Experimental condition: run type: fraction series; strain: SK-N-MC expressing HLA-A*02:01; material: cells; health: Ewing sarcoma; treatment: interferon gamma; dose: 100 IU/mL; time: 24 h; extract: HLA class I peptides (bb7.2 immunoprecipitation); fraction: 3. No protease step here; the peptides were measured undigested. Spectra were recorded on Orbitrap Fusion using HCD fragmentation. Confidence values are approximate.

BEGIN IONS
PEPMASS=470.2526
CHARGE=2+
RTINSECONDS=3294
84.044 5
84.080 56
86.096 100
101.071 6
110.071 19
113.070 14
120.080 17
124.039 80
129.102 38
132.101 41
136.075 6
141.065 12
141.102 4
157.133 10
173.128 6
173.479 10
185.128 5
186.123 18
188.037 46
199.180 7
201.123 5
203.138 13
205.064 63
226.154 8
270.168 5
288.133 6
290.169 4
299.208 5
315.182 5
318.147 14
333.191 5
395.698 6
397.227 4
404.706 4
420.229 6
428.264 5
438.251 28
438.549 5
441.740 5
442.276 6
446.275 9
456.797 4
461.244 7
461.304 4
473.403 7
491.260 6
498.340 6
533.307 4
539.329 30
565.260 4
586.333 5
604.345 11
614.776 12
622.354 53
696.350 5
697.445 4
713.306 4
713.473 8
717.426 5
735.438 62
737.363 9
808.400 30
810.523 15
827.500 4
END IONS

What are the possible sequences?
1. GM(ox)IGKFSAL (99%)

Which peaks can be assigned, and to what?
84.080 (Imm-K-NH3); 86.096 (Imm-L/I); 120.080 (Imm-F); 132.101 (y1); 141.065 (b2-CH4SO); 185.128 (y2-H2O); 186.123 (internal GK); 203.138 (y2); 205.064 (b2); 290.169 (y3); 299.208 (internal IGK); 318.147 (b3); 333.191 (internal GKF); 395.698 (b8-H2O(2+)); 404.706 (b8(2+)); 438.251 (p-CH4SO(2+)); 441.740 (y8(2+)); 446.275 (internal IGKF); 461.244 (p-H2O(2+)); 586.333 (b6-CH4SO); 604.345 (y6-H2O); 622.354 (y6); 717.426 (y7-H2O); 735.438 (y7); 737.363 (b7); 808.400 (b8)